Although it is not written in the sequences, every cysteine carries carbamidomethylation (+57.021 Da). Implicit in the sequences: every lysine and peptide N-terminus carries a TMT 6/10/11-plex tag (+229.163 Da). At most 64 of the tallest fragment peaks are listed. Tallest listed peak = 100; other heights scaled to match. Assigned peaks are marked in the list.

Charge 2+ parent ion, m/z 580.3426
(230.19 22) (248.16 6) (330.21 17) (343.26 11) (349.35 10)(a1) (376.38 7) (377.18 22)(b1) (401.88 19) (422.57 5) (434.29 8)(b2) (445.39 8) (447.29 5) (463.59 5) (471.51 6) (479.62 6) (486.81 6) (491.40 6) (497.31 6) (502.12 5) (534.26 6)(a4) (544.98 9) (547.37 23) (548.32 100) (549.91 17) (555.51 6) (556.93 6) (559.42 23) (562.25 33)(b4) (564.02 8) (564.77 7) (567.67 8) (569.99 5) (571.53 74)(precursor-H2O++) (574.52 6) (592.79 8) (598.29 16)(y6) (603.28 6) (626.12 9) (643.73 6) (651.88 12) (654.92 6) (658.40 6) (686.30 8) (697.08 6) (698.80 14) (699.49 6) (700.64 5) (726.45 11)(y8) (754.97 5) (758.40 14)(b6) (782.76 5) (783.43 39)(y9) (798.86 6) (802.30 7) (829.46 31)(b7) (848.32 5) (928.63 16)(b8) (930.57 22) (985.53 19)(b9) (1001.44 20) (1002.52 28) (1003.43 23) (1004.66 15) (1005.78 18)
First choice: FGGAPVAVGR (0.99)
Elemental formula: C50[13C]4H87N14[15N]O13 | Theoretical neutral mass: 1158.6712 Da | Precursor error: -0.5 ppm | Explained intensity: 33% | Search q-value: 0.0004 | From protein: Transcriptional repressor TCF25 (PAPYR_4218, A0ABQ8UMW5) | Taxon: Paratrimastix pyriformis | Measured neutral mass: 1158.671 Da

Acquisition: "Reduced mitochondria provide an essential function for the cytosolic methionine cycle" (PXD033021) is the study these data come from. Taxon: Paratrimastix pyriformis. Experimental condition: material: cells; tmt channels: differential centrifugation subcellular fractions (LOPIT). Digest: trypsin. Run on Orbitrap Fusion, fragmented with CID. Fragments were measured at unit resolution, so match them within 0.5 m/z.